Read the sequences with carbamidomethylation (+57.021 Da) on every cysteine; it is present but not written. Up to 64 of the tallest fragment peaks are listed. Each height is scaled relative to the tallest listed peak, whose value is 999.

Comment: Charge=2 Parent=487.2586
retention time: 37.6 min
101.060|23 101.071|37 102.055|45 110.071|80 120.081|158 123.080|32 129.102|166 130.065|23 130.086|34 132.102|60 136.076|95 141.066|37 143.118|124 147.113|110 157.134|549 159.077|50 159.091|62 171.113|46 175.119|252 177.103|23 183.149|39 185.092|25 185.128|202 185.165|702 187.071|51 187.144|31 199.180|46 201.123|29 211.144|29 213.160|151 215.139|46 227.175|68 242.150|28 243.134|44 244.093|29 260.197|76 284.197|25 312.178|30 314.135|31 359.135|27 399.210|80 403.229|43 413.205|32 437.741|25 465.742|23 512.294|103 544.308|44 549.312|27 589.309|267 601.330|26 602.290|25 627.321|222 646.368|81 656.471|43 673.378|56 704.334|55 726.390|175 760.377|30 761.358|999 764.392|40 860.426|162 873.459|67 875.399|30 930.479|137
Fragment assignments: y1 +R (175.12), y3 +ID (403.23), y4 +W (589.31), y5 +D (704.33), y6 +G (761.36), y7 +V (860.43), b2 +LV (213.16), a2 (185.17), internal GDW (359.14), imm(W) (159.09)
Possible identities: {"LVGDWIDR": "near certain, 99%"}
Calculated mass: 972.5029 Da
Neutral mass: 972.503 Da
Order not fixed by the main ion series: I6-D7

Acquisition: Proteins were digested with trypsin. These are HCD spectra acquired on Orbitrap Exploris 480.